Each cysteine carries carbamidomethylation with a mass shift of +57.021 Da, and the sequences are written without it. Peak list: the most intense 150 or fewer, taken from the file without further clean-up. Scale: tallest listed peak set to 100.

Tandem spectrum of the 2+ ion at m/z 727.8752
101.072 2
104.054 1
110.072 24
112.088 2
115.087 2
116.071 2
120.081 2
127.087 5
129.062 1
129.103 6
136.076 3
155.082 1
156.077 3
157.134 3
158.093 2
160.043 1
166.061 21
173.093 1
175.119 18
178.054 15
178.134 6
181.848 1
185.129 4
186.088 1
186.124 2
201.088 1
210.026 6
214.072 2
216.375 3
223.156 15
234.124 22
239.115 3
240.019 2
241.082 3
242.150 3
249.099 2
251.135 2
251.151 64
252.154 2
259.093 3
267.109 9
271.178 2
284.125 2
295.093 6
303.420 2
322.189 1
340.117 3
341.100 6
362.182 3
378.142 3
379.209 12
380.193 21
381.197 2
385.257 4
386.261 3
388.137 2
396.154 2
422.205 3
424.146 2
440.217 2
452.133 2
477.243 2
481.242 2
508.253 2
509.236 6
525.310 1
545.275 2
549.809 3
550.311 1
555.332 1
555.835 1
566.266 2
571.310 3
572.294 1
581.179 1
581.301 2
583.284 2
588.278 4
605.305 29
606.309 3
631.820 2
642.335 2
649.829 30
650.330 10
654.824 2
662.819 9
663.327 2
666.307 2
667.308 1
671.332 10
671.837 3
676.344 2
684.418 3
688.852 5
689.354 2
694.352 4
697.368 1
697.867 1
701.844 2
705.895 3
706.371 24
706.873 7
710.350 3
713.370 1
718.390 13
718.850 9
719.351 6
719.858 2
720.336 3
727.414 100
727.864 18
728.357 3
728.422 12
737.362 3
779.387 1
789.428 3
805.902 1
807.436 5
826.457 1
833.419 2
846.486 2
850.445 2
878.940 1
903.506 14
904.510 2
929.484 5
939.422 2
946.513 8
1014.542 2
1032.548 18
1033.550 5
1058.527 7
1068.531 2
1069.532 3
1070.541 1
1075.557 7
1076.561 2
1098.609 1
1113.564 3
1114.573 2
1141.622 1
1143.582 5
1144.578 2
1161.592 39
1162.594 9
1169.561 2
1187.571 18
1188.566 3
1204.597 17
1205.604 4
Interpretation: LHEEGK(carb)LPEGFR (90%)
Chemical formula: C64H99N19O20
Calculated monoisotopic mass: 1453.7314 Da
Precursor mass error: +3.1 ppm
Intensity explained: 38%
Backbone bonds with an ion: 10 of 11
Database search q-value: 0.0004
From protein: Glucose-6-phosphate 1-dehydrogenase (zwf, A0A0S4KR21)
Protein positions: 26-37
Taxon: Candidatus Nitrospira
Residues the ladder does not order: G5-K6
Matched peaks: 251.151 (b2), 605.305 (y5), 110.072 (imm H), 380.193 (b3), 1187.571 (y10-NH3), 175.119 (y1), 1204.597 (y10), 223.156 (a2), 718.390 (y6), 379.209 (y3), 671.332 (y11++), 267.109 (internal-HE), 662.819 (y11-NH3++), 946.513 (y8), 1075.557 (y9), 1058.527 (b9-H2O), 509.236 (b4), 929.484 (b8-H2O), 588.278 (y5-NH3), 1205.604 (y10 isotope), 1188.566 (y10-NH3 isotope), 606.309 (y5 isotope), 737.362 (b6), 362.182 (b3-H2O), 378.142 (internal-HEE-H2O), 241.082 (internal-EE-H2O), 239.115 (internal-HE-CO), 720.336 (b6-NH3), 671.837 (y11++ isotope), 259.093 (internal-EE), 1076.561 (y9 isotope), 249.099 (internal-HE-H2O), 158.093 (y1-NH3), 252.154 (b2 isotope), 833.419 (b7-NH3), 850.445 (b7), 396.154 (internal-HEE), 120.081 (imm F), 284.125 (internal-PEG), 381.197 (b3 isotope), 112.088 (imm R-NH3), 508.253 (y4), 481.242 (a4), 322.189 (y2)

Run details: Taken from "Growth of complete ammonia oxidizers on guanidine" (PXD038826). Sampled organism(s): Candidatus Nitrospira inopinata. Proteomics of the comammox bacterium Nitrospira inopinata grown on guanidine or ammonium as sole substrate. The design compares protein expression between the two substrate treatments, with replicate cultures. Digested with trypsin. Instrument: Q Exactive HF (fragmentation by HCD).